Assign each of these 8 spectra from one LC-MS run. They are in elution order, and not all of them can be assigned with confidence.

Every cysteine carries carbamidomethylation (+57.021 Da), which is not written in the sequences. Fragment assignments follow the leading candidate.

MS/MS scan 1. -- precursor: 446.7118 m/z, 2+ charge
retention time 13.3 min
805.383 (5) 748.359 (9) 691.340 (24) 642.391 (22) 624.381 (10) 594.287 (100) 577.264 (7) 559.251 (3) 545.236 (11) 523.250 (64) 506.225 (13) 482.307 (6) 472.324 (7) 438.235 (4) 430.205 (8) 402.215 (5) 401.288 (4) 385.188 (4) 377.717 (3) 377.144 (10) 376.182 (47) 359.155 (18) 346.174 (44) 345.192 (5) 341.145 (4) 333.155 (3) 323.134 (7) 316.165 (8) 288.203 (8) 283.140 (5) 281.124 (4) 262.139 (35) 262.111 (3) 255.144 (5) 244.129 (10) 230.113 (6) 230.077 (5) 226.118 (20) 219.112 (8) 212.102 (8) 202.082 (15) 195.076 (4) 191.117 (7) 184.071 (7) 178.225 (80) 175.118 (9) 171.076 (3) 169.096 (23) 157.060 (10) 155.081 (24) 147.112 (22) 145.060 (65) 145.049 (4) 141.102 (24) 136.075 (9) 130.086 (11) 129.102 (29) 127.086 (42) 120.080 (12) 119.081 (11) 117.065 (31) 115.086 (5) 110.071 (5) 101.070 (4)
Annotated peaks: a2 117.065 | immonium F 120.080 | internal GP-CO 127.086 | y1-H2O 129.102 | y1-NH3 130.086 | internal PA-CO 141.102 | b2 145.060 | y1 147.112 | internal GP 155.081 | internal PA 169.096 | b3-H2O 184.071 | internal AF-CO 191.117 | b3 202.082 | internal GGP 212.102 | internal AF 219.112 | internal GPA 226.118 | internal ND 230.077 | y2-H2O 244.129 | y2 262.139 | b4-H2O 281.124 | internal GGPA 283.140 | internal PAF 316.165 | internal AFN 333.155 | y6²⁺ 346.174 | y3-NH3 359.155 | y3 376.182 | internal FND 377.144 | internal PAFN 430.205 | y4-NH3 506.225 | y4 523.250 | internal PAFND 545.236 | y5-NH3 577.264 | y5 594.287 | y6 691.340 | y7 748.359 | y8 805.383
Peptide: SGGPAFNDK
Est. probability: 0.99
Calculated monoisotopic mass: 891.4086 Da
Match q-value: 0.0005

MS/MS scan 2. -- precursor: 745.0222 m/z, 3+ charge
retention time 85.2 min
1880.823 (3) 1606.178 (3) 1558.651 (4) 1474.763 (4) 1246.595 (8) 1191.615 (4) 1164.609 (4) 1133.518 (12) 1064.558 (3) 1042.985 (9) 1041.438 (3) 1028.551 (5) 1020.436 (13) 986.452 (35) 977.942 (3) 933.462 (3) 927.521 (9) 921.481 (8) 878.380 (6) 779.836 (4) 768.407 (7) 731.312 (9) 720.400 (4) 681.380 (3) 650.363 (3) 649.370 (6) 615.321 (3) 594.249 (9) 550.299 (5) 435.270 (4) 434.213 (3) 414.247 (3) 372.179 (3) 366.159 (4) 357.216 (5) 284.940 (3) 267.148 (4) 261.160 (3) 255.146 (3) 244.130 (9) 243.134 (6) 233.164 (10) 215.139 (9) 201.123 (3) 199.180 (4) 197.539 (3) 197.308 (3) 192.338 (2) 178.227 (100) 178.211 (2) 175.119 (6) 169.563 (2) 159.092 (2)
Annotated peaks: y1 175.119 | a2 233.164 | b2 261.160 | y6²⁺ 366.159 | internal SGLR 414.247 | y4 434.213 | y5 594.249 | y6 731.312 | y12²⁺ 779.836 | y7 878.380 | y16-NH3²⁺ 977.942 | y16²⁺ 986.452 | b9 1028.551 | y8 1041.438 | y17²⁺ 1042.985 | b10 1191.615 | y12 1558.651
Peptide: FLSGLRPQEYYFHCMAGR at M+1
Est. probability: 0.99
Calculated monoisotopic mass: 2231.0404 Da
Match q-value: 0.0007

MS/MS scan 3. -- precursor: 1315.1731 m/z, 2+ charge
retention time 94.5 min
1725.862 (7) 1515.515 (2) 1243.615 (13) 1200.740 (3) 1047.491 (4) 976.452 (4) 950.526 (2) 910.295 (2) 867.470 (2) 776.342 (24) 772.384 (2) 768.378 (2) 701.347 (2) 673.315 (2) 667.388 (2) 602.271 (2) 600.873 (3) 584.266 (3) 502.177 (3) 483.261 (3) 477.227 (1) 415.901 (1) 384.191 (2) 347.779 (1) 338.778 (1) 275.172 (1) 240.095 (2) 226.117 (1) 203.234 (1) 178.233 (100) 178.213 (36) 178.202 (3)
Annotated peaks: internal PAG 226.117 | y2 275.172 | y4 477.227 | internal PSDSD 502.177 | b7-H2O 602.271 | b8-H2O 701.347 | b9-H2O 772.384 | y7 776.342 | y9 976.452 | y10 1047.491 | y12 1243.615 | y18 1725.862
Peptide: SSSGTVTVALPAGSAVPVASIPSDSDQK at M+1
Est. probability: 0.90
Calculated monoisotopic mass: 2627.3290 Da
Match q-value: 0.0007

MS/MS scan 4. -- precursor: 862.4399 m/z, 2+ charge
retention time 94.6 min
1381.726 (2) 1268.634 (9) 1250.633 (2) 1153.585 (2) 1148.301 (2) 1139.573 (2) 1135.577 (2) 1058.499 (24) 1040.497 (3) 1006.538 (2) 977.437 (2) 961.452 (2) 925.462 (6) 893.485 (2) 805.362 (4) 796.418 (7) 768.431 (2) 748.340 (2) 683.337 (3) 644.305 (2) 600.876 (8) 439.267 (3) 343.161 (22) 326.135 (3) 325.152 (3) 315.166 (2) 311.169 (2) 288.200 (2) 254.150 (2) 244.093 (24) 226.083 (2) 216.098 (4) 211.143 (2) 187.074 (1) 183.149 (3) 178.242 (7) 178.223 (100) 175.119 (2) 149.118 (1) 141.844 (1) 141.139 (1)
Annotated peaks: internal LP-CO 183.149 | internal LP 211.143 | a2 216.098 | b2-H2O 226.083 | b2 244.093 | internal PGV 254.150 | a3 315.166 | b3-H2O 325.152 | b3-NH3 326.135 | b3 343.161 | internal PGVGK 439.267 | y6 748.340 | y15-H2O²⁺ 796.418 | y7 805.362 | y9 961.452 | y10-H2O 1040.497 | y10 1058.499 | y11-H2O 1153.585 | y12-H2O 1250.633 | y12 1268.634 | y13 1381.726
Peptide: NEVLPLPGVGKEDLED
Est. probability: 0.90
Calculated monoisotopic mass: 1722.8676 Da
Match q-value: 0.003

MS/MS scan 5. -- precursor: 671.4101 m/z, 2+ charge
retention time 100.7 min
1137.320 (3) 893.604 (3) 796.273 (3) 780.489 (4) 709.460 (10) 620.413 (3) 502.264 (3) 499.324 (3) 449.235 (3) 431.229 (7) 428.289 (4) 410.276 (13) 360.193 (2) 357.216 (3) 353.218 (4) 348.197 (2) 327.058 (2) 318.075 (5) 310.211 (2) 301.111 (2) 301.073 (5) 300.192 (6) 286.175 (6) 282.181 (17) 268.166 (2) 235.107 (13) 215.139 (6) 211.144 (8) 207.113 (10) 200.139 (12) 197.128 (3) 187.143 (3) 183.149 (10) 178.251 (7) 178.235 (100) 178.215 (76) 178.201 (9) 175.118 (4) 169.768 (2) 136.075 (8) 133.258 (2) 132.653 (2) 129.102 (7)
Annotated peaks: immonium Y 136.075 | a2 207.113 | b2 235.107 | y3-H2O 282.181 | y3 300.192 | b3 348.197 | y4-H2O 410.276 | y4 428.289 | b4-H2O 431.229 | b4 449.235 | y5 499.324 | y7 709.460 | y8 780.489
Peptide: YAITLAPIAKPLA
Est. probability: 0.99
Calculated monoisotopic mass: 1340.8068 Da
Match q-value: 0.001
Protein: H/ACA ribonucleoprotein complex subunit 2-like protein (At5g08180, Q9LEY9)
Location: 18-30

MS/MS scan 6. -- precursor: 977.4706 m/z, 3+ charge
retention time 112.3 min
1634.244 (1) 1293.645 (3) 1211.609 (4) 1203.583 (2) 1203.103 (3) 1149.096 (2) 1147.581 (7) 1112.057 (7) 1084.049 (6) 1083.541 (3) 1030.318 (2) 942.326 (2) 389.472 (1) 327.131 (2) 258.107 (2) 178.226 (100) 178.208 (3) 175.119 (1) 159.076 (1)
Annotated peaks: a2 159.076 | y1 175.119 | b3 258.107 | b4-H2O 327.131 | y18²⁺ 1083.541 | y18²⁺ isotope 1084.049 | y19²⁺ 1112.057 | y20²⁺ 1147.581 | y21-NH3²⁺ 1203.103 | y21²⁺ 1211.609
Peptide: DAASYQAGPLVNVLENCGQNVPDRWR at M+1
Est. probability: 0.60

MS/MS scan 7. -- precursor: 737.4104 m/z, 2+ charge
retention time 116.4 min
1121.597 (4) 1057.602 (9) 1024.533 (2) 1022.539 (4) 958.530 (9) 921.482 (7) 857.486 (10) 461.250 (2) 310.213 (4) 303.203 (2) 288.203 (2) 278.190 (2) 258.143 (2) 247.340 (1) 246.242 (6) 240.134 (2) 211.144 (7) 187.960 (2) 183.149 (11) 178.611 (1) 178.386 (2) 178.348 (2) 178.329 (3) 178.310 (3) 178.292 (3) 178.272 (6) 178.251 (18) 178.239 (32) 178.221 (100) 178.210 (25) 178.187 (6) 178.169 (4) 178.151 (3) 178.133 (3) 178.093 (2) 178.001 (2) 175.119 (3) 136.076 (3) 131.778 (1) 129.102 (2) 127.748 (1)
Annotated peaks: y1 175.119 | b3 240.134 | y2 288.203 | y7²⁺ 461.250 | y7-CH4SO 857.486 | y7 921.482 | y8-CH4SO 958.530 | y8 1022.539 | y9-CH4SO 1057.602 | y9 1121.597
Peptide: AAPIVTPLM(+15.99)EFIR
Est. probability: 0.85
Calculated monoisotopic mass: 1472.8061 Da
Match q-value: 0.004

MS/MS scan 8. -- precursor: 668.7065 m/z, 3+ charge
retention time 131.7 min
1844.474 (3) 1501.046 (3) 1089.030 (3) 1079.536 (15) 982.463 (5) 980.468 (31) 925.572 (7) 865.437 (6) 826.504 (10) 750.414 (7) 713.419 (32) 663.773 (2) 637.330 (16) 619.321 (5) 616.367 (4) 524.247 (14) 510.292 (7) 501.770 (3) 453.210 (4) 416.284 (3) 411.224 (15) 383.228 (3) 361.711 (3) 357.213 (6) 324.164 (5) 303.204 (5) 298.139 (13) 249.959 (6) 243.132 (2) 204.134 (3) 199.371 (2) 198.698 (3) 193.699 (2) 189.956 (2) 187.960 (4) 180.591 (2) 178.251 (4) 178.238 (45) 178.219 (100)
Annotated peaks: y2 204.134 | internal EI 243.132 | internal PAE 298.139 | y3 303.204 | b3 324.164 | y7²⁺ 357.213 | internal LPAE 411.224 | y4 416.284 | b4 453.210 | internal PAEIV 510.292 | b5 524.247 | y6 616.367 | b6-H2O 619.321 | b6 637.330 | y7 713.419 | b7 750.414 | y8 826.504 | b8 865.437 | y9 925.572 | b9 980.468 | b10 1079.536
Peptide: SVHEAILDDVVLPAEIVGK
Est. probability: 0.99
Calculated monoisotopic mass: 2003.0939 Da
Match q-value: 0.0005
Protein: Small ribosomal subunit protein eS7z (RPS7A, Q9C514)
Location: 121-139

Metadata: Species sampled: Arabidopsis thaliana. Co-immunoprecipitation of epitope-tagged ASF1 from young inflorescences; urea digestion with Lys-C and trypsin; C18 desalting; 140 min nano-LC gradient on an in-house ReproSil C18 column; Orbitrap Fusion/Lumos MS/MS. Conditions of this sample: strain: Col-0; method: IP-MS, 140 min gradient, Orbitrap. Digest: trypsin. For these spectra the fragmentation method was HCD.